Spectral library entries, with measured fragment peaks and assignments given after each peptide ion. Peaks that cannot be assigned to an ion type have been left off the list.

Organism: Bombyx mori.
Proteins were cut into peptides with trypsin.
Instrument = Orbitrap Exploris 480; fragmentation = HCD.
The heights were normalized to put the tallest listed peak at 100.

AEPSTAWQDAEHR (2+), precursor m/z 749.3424
157.097 15 int(PS-CO)
159.092 14 imm(W)
167.082 12 int(PS-H2O)
173.093 41 a2
175.119 32 y1
185.093 27 int(PS)
201.087 22 b2
268.130 34 int(PST-H2O)
286.140 17 int(PST)
312.179 36 y2
357.178 24 int(PSTA)
441.221 8 y3
468.211 4 b5-H2O
471.216 9 y7 2+
506.734 5 y8 2+
512.260 34 y4
543.257 8 int(PSTAW)
548.254 15 y9-H2O 2+
557.258 19 b6
600.775 12 y10 2+
627.286 35 y5
640.295 10 y11-H2O 2+
640.792 13 y11-NH3 2+
649.301 92 y11 2+
671.315 5 int(PSTAWQ)
704.816 5 y12-H2O 2+
737.336 5 y6-H2O
738.322 9 y6-NH3
755.345 61 y6
924.396 5 y7-NH3
941.425 100 y7
1012.462 56 y8
1113.505 37 y9
1200.543 34 y10
1297.597 47 y11
How sure: 99%

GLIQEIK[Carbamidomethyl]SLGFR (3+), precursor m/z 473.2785
158.093 15 y1-NH3
171.113 41 b2
175.119 65 y1
361.200 11 y3-H2O
371.194 20 int(IQE)
379.209 34 y3
382.726 22 y6 2+
439.271 18 y7 2+
494.783 23 y8-H2O 2+
558.814 54 y9-H2O 2+
559.308 100 y9-NH3 2+
567.818 11 y9 2+
579.327 87 y5
764.444 50 y6
877.529 37 y7
1006.573 42 y8
How sure: 90%

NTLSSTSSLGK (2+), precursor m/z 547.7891
129.102 43 y1-H2O
130.087 13 y1-NH3
147.113 28 y1
173.129 5 int(LS-CO)
186.124 7 y2-H2O
187.144 19 int(TL-CO)
188.103 61 a2
197.128 7 int(TL-H2O)
198.088 29 b2-H2O
199.072 7 b2-NH3
201.124 7 int(LS)
204.135 28 y2
215.139 7 int(TL)
216.098 60 b2
311.173 18 b3-H2O
317.219 14 y3
329.181 9 b3
404.252 14 y4
491.288 15 y5
538.788 6 precursor-H2O 2+
592.333 15 y6
679.364 33 y7
748.391 9 y8-H2O
766.399 100 y8
861.469 6 y9-H2O
879.481 51 y9
How sure: 99%